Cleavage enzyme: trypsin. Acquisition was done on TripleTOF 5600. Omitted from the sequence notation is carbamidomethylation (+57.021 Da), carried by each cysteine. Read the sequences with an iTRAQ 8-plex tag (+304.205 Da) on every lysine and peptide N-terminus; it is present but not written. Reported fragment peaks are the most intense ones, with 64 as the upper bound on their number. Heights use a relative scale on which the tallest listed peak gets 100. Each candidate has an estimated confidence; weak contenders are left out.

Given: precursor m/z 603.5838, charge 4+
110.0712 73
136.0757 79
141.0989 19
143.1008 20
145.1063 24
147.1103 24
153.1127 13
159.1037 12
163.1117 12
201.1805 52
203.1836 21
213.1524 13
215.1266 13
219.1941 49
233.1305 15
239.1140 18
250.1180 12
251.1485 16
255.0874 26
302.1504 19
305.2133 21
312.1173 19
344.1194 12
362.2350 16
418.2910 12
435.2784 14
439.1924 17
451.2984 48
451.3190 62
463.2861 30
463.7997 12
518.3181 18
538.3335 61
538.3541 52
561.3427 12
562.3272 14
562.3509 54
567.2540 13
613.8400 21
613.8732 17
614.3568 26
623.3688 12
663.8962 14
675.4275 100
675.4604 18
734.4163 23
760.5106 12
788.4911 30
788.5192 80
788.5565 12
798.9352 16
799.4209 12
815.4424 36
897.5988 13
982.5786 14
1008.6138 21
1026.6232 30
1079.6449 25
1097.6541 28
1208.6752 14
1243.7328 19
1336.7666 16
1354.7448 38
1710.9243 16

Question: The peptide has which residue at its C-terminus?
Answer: It is lysine (K).

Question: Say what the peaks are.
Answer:
m/z 451.3190: y1 +K
m/z 538.3541: y2 +S
m/z 815.4424: y4 +NY
m/z 362.2350: b1 +G
m/z 463.2861: b2 +T
m/z 562.3509: b3 +V
m/z 675.4275: b4 +L
m/z 788.5192: b5 +I
m/z 1026.6232: b7 +HT
m/z 1097.6541: b8 +A
m/z 1354.7448: b10 +EQ
m/z 734.4163: b11++ +L
m/z 798.9352: b12++ +E
m/z 1710.9243: b13 +N
m/z 1008.6138: b7-H2O
m/z 1079.6449: b8-H2O
m/z 1208.6752: b9-H2O
m/z 1336.7666: b10-H2O
m/z 435.2784: a2
m/z 239.1140: internal HT
m/z 251.1485: internal IH
m/z 439.1924: internal HTAE
m/z 110.0712: imm H
m/z 136.0757: imm Y
m/z 305.2133: intact tag

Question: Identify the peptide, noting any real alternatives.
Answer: GTVLIHTAEQLENYSK
Match confidence: high, 99%

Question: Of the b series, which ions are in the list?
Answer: b1, b2, b3, b4, b5, b7, b8, b10, b11, b12 and b13.

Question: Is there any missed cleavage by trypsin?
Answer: No missed sites.

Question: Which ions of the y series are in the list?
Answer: y1, y2 and y4.

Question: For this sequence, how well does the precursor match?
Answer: Calculated m/z 603.5902 implies an error of -10.6 ppm.